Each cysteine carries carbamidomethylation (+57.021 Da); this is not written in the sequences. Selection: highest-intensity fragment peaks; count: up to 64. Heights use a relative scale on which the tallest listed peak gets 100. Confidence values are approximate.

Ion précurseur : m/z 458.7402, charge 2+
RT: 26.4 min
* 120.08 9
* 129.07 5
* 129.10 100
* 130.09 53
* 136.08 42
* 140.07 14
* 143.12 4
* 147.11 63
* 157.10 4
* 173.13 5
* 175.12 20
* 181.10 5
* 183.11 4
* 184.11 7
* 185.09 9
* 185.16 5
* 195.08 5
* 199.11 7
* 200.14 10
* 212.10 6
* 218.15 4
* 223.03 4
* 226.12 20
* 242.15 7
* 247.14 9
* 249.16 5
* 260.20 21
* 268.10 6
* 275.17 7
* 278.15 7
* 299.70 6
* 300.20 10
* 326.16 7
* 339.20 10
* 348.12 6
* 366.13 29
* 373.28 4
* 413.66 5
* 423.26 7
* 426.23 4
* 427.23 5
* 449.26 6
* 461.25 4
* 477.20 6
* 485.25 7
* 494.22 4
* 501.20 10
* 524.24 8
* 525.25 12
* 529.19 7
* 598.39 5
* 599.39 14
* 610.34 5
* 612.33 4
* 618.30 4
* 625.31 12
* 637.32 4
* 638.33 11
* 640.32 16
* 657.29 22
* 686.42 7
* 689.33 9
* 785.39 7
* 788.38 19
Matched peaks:
129.10 y_1-H2O
147.11 y_1
130.09 y_1-NH3
136.08 Imm-Y
366.13 int. YSD
657.29 b_5
260.20 y_2
788.38 y_6
625.31 y_5
423.26 y_3
529.19 int. YSDY
477.20 b_4-NH3
348.12 int. YSD-H2O
494.22 b_4
Proposed sequence: KYSDYIK
Estimated probability: 99%
Modified residues: none
Calculated monoisotopic mass: 915.4702 Da
Backbone bonds with an ion: 5 of 6
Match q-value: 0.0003
Protein match: DNA (cytosine-5)-methyltransferase 1 (Dnmt1, P13864)
Protein positions: 979-985
Taxon: Mus musculus

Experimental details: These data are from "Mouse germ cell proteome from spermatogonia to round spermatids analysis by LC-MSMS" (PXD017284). Species: Mus musculus. Enzymatic digestion was performed using trypsin. How were the spectra acquired? On Q Exactive HF, using HCD.